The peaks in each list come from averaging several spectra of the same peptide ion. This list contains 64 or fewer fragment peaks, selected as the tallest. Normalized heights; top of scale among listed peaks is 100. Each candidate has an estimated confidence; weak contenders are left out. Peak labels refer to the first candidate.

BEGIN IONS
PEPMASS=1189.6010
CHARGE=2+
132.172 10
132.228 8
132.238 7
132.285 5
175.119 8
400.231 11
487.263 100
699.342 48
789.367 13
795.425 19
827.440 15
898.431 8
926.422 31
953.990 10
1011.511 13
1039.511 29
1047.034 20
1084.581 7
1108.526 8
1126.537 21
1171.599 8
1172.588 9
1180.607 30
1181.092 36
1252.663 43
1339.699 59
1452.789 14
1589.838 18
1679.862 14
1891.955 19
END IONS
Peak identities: y1 (175.12), y4 (400.23), y5 (487.26), y7 (699.34), b8 (789.37), y16²⁺ (795.43), y8 (827.44), a9 (898.43), b9 (926.42), y19²⁺ (953.99), a10 (1011.51), b10 (1039.51), y21²⁺ (1047.03), y11 (1084.58), b11-H2O (1108.53), b11 (1126.54), precursor-H2O²⁺ (1180.61), precursor-NH3²⁺ (1181.09), y13 (1252.66), y14 (1339.70), y15 (1452.79), y16 (1589.84), b17 (1679.86), b19 (1891.96)
Best match: LGDSVTTDHISPAGSIKPDSPAGR [0.99]
Monoisotopic mass: 2377.1874 Da | From protein: Aconitate hydratase A (acnA, P25516) | Species: Escherichia coli | Residues whose order the peaks leave open: L1-D3, S4-V5, T6-D8, P12-A13, G14-I16, P18-D19, P21-G23

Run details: Sample from Escherichia coli. Fragmentation type: HCD.